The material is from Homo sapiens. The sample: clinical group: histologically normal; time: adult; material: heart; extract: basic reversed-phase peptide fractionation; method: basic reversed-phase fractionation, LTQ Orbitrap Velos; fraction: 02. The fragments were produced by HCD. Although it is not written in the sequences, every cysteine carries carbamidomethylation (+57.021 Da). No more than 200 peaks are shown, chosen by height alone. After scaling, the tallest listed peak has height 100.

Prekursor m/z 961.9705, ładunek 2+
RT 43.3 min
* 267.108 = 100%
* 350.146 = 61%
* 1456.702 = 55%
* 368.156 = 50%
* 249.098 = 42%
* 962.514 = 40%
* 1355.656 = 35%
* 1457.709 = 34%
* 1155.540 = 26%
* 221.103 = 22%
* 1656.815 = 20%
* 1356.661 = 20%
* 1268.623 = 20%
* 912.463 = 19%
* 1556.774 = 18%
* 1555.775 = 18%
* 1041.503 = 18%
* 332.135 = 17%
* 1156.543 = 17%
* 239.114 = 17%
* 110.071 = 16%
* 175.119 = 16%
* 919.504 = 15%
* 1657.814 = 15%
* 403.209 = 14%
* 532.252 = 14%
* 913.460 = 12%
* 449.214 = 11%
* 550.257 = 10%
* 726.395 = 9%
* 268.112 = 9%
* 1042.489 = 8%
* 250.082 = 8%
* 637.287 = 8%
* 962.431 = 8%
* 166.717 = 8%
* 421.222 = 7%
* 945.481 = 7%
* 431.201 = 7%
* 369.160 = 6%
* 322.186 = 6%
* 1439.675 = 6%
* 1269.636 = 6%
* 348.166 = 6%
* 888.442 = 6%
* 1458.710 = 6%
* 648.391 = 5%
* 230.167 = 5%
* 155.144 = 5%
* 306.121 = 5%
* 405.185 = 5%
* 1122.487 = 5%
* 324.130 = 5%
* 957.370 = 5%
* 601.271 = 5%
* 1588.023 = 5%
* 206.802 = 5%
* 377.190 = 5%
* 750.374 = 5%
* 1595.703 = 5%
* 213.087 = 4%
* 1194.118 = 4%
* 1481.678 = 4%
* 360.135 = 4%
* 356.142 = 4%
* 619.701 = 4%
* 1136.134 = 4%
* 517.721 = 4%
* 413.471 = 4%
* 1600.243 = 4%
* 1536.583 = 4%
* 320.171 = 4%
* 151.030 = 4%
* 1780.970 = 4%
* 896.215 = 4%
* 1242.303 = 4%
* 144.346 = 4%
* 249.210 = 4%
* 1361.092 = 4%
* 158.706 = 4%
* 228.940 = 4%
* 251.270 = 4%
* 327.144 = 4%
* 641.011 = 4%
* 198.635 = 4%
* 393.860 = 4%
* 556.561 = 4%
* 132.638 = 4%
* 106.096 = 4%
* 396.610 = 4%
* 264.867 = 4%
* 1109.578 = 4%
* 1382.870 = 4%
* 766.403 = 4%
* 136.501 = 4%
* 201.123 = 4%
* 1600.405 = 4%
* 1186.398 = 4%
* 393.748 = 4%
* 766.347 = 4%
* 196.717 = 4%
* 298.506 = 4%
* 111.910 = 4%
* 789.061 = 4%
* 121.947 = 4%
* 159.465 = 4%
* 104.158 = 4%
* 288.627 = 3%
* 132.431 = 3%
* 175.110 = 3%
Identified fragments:
mz,ion
175.119,y1+
322.186,y2+
726.395,y5+
912.463,y7+
1041.503,y8+
1155.540,y9+
1268.623,y10+
1355.656,y11+
1456.702,y12+
1555.775,y13+
1656.815,y14+
267.108,b2+
368.156,b3+
1439.675,y12-NH3+
888.442,y15-H2O++
249.098,b2-H2O+
350.146,b3-H2O+
449.214,b4-H2O+
550.257,b5-H2O+
637.287,b6-H2O+
750.374,b7-H2O+
239.114,a2+
201.123,int TV
110.071,Imm-H
268.112,b2+ isotope
369.160,b3+ isotope
913.460,y7+ isotope
1156.543,y9+ isotope
1269.636,y10+ isotope
1356.661,y11+ isotope
1457.709,y12+ isotope
1458.710,y12+ 2nd isotope
1556.774,y13+ isotope
1657.814,y14+ isotope
Best hit: EHTVTSLNEGEQYLFR, 0.99
Modified residues: none
Calculated monoisotopic mass: 1921.9170 Da
Error: +4.9 ppm
Organism: Homo sapiens
Precursor neutral mass: 1921.926 Da
Order taken from the database: E1-H2, G10-E11, Q12-L14